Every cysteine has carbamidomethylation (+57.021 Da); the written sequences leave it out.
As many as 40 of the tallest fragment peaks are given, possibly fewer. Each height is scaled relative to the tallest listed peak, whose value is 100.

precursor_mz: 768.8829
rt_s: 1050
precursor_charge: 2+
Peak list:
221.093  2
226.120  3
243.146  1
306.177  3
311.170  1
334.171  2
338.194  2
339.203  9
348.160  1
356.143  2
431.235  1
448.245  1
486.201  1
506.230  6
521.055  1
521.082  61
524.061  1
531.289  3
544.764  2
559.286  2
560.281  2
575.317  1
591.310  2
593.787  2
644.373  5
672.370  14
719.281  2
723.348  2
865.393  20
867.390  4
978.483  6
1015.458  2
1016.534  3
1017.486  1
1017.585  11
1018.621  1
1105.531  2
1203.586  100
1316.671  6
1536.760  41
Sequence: YGLPQLPEEEYAK
ID confidence: very likely, 90%
Formula: C71H105N15O23 | Monoisotopic mass: 1535.7508 Da | Mass error: +0.3 ppm | Explained intensity: 66% | Bonds covered: 4 of 12 | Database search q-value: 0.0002 | Taxon: Saccharomyces cerevisiae | Neutral mass: 1535.751 Da | Residues whose order the peaks leave open: Y1-G2, P4-Q5, P7-K13
Marked peaks: 221.093 b2 | 226.120 int(PQ) | 306.177 a3 | 339.203 int(LPQ) | 356.143 int(PEE) | 531.289 a5 | 544.764 y9-H2O++ | 559.286 b5 | 593.787 y10-NH3++ | 644.373 a6 | 672.370 b6 | 865.393 y7 | 978.483 y8 | 1203.586 y10 | 1316.671 y11 | 1536.760 prec

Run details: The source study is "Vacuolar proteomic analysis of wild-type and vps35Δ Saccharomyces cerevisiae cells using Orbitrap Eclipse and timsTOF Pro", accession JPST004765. The biological source of the sample is Saccharomyces cerevisiae. Label-free proteomics of vacuoles isolated from wild-type and vps35Δ (retromer-deficient) Saccharomyces cerevisiae BY4741 cells harvested at stationary phase. The aim is to identify retromer cargoes that accumulate on vacuoles when retromer fails and that promote vacuolar membrane curvature linked to lipid droplet degradation. Vacuoles isolated from stationary-phase yeast cells; label-free LC-MS/MS acquired on Orbitrap Eclipse and timsTOF Pro for cross-validation. Experimental condition: strain: BY4741; material: isolated vacuoles; genotype: wild type; time: stationary phase. The peptides result from digestion with trypsin.